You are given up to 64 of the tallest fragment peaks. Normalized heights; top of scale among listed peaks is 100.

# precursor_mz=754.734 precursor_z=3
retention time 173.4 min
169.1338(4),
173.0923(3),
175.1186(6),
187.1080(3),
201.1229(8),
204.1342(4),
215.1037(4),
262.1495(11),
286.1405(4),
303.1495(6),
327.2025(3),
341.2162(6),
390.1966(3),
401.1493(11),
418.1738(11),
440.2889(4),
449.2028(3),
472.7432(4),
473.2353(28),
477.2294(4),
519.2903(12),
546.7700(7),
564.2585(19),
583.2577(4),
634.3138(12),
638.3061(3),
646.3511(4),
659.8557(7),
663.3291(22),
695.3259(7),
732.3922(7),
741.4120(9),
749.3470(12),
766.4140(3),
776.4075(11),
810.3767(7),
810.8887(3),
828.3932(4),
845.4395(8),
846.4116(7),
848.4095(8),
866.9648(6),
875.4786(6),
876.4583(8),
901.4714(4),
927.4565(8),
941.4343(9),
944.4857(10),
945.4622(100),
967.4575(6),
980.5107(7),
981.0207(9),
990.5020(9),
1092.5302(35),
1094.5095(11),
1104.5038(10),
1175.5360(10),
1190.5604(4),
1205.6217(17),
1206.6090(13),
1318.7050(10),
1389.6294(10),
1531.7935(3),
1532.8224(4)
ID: (carb)-MKDLSLGGVLLFPVDDKESR [99%]
Mods: carbamylation on the N-terminus
Chemical formula: C99H164N26O32S
Intensity explained: 59%
Bonds covered: 13 of 19
From protein: Chromodomain-helicase-DNA-binding protein 1-like (CHD1L, Q86WJ1)
Residues: 772-791
Protein's organism: Homo sapiens
Observed mass: 2261.180 Da
Assigned peaks:
169.1338(4) n/a,
173.0923(3) n/a,
175.1186(6) y1,
187.1080(3) int. VD-CO,
201.1229(8) int. LS,
204.1342(4) n/a,
215.1037(4) int. VD,
262.1495(11) y2,
286.1405(4) n/a,
303.1495(6) b2,
327.2025(3) int. LGGV,
341.2162(6) n/a,
390.1966(3) n/a,
401.1493(11) b3-NH3,
418.1738(11) b3,
440.2889(4) n/a,
449.2028(3) n/a,
472.7432(4) b9(2+),
473.2353(28) y8(2+),
477.2294(4) n/a,
519.2903(12) y4,
546.7700(7) y9(2+),
564.2585(19) n/a,
583.2577(4) n/a,
634.3138(12) y5,
638.3061(3) n/a,
646.3511(4) n/a,
659.8557(7) y11(2+),
663.3291(22) n/a,
695.3259(7) n/a,
732.3922(7) n/a,
741.4120(9) n/a,
749.3470(12) y6,
766.4140(3) y14(2+),
776.4075(11) n/a,
810.3767(7) n/a,
810.8887(3) n/a,
828.3932(4) b8-NH3,
845.4395(8) n/a,
846.4116(7) n/a,
848.4095(8) y7,
866.9648(6) n/a,
875.4786(6) n/a,
876.4583(8) n/a,
901.4714(4) n/a,
927.4565(8) b9-NH3,
941.4343(9) n/a,
944.4857(10) b9,
945.4622(100) y8,
967.4575(6) n/a,
980.5107(7) y18(2+),
981.0207(9) y18(2+) isotope,
990.5020(9) n/a,
1092.5302(35) y9,
1094.5095(11) n/a,
1104.5038(10) n/a,
1175.5360(10) n/a,
1190.5604(4) n/a,
1205.6217(17) y10,
1206.6090(13) n/a,
1318.7050(10) y11,
1389.6294(10) n/a,
1531.7935(3) y14,
1532.8224(4) n/a

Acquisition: Organism of origin: Homo sapiens. Recorded for this sample: strain: LoVo. The peptides result from digestion with trypsin. Peptide fragmentation: HCD.